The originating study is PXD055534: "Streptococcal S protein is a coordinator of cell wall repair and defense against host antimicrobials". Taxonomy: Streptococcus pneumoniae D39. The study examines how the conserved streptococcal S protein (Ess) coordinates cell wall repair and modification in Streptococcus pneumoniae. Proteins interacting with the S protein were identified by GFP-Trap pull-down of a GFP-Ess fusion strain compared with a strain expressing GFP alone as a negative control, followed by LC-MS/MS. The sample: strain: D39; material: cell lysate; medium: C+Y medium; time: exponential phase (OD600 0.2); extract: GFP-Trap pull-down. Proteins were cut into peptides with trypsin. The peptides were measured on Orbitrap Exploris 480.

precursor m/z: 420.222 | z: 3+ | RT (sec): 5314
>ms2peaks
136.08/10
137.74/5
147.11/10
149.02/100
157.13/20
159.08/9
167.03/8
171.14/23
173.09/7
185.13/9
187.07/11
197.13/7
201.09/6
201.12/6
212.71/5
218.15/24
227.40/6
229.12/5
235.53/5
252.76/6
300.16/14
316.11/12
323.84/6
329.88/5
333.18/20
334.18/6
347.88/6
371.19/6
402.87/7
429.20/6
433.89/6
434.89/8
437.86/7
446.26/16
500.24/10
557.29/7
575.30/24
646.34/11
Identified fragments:
y1 147.11
y2 218.15
y3 333.18
y4 446.26
y5 575.30
y6 646.34
b2 185.13
b3 300.16
b4 371.19
b5 500.24
y2-NH3 201.12
y5-H2O 557.29
a2 157.13
int(DAE) 316.11
int(LDAE) 429.20
Top candidate: ALDAELAEIDAK 99%
Mods: none; Formula: C54H91N13O21; Bonds covered: 10 of 11; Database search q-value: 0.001; Organism: Streptococcus pneumoniae